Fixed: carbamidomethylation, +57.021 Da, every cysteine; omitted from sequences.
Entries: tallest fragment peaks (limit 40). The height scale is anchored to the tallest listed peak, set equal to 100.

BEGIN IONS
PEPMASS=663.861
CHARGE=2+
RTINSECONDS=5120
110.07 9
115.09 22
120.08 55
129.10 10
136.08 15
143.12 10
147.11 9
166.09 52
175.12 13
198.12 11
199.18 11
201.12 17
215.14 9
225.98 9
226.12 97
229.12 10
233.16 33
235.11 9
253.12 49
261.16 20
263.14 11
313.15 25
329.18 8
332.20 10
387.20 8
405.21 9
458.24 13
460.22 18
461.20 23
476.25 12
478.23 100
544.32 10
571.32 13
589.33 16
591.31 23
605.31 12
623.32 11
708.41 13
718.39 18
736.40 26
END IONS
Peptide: IFGSLAFLPQSF
How sure: 95%
Modifications: none | Formula: C66H95N13O16 | Calculated mass: 1325.7020 Da | Backbone bonds with an ion: 7 of 11 | Protein: Receptor protein-tyrosine kinase (erbb2, A0A2U9CMB6) | Species: Scophthalmus maximus | Specificity: one end was not made by the enzyme
Matched peaks: 166.09 = y1+, 253.12 = y2+, 478.23 = y4+, 591.31 = y5+, 261.16 = b2+, 405.21 = b4+, 589.33 = b6+, 736.40 = b7+, 235.11 = y2-H2O+, 460.22 = y4-H2O+, 461.20 = y4-NH3+, 387.20 = b4-H2O+, 571.32 = b6-H2O+, 718.39 = b7-H2O+, 233.16 = a2+, 708.41 = a7+, 198.12 = int PQ-CO, 201.12 = int SL, 226.12 = int PQ, 313.15 = int PQS, 329.18 = int GSLA, 120.08 = F immonium

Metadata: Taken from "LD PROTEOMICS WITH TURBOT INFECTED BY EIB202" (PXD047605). The sample analysed here came from Scophthalmus maximus. Digestion protease: trypsin. How were the spectra acquired? On Q Exactive HF, using HCD.